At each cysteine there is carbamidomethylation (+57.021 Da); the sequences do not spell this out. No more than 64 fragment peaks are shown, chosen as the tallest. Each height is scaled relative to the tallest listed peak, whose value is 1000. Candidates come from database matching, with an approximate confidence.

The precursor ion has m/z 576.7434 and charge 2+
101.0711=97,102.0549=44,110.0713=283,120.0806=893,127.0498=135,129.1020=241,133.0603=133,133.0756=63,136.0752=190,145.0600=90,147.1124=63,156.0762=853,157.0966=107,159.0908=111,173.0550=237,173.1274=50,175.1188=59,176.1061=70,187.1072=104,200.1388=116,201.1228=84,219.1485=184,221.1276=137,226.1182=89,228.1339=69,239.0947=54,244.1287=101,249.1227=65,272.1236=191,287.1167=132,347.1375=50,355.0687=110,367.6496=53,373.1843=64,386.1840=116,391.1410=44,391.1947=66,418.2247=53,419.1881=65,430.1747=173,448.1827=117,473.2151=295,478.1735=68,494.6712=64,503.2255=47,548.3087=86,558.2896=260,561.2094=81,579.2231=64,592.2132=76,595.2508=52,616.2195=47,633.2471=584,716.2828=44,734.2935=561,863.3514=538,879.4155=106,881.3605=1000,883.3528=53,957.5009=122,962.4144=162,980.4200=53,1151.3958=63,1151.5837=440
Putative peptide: GDVFTCSVMH [99%]
Mods: only the fixed ones
Monoisotopic mass: 1151.4740 Da
Mass error: -1.5 ppm
Share of listed intensity explained: 63%
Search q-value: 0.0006
Termini: one end was not made by the enzyme
Fragment annotation: [(110.0713, "imm. H"), (120.0806, "imm. F"), (145.0600, "a2"), (156.0762, "y1"), (173.0550, "b2"), (187.1072, "internal SV"), (221.1276, "internal FT-CO"), (244.1287, "a3"), (249.1227, "internal FT"), (272.1236, "b3"), (287.1167, "y2"), (347.1375, "internal CSV"), (367.6496, "y6++"), (386.1840, "y3"), (391.1947, "a4"), (419.1881, "b4"), (448.1827, "internal TCSV"), (473.2151, "y4"), (478.1735, "internal CSVM"), (633.2471, "y5"), (716.2828, "y6-H2O"), (734.2935, "y6"), (863.3514, "y7-H2O"), (881.3605, "y7"), (962.4144, "y8-H2O"), (980.4200, "y8")]

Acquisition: The sample originates from Homo sapiens. Protease used: trypsin. MS/MS acquired on Q Exactive. Fragment m/z values are singly charged equivalents where a charge could be assigned, and as recorded otherwise.